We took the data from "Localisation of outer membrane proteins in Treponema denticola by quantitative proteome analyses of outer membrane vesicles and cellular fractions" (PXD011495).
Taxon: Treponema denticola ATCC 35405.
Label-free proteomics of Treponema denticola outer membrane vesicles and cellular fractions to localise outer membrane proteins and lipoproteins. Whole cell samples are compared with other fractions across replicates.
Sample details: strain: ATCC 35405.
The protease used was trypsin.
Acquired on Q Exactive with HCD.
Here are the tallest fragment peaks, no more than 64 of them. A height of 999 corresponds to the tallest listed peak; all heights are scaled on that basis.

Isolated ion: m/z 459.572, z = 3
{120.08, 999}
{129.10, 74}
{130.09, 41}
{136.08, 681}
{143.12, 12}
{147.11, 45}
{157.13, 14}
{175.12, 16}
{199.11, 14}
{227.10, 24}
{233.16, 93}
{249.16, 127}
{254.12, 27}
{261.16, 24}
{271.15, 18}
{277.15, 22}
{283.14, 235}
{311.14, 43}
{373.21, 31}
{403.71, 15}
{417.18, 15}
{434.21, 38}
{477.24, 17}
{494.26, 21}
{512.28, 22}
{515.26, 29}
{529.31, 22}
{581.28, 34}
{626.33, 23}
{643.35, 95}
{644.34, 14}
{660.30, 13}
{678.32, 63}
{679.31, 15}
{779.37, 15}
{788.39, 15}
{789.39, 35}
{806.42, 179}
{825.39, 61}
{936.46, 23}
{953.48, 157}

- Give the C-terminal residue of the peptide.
  K = lysine.

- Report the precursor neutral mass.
  A neutral mass of 1375.694 Da follows from (m/z − 1.00728) × 3.

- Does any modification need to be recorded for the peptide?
  No, nothing to report.

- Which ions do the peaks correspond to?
  147.11 y1 +K; 373.21 y3 +PE; 529.31 y4 +R; 643.35 y5 +N; 806.42 y6 +Y; 403.71 y6++; 953.48 y7 +F; 477.24 y7++; 311.14 b2 +FY; 129.10 y1-H2O; 130.09 y1-NH3; 512.28 y4-NH3; 626.33 y5-NH3; 789.39 y6-NH3; 936.46 y7-NH3; 283.14 a2; 199.11 int(PE-CO); 227.10 int(PE); 233.16 int(IF-CO); 249.16 int(YI-CO); 261.16 int(IF); 271.15 int(NR); 277.15 int(YI); 434.21 int(YNR); 581.28 int(FYNR); 120.08 F immonium; 136.08 Y immonium

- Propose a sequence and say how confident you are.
  FYIFYNRPEK 0.99

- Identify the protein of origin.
  Methionine--tRNA ligase (metG, Q73NT9), residues 360 to 369.

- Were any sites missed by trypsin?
  Count: 0.

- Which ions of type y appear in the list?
  y1, y3, y4, y5, y6 and y7.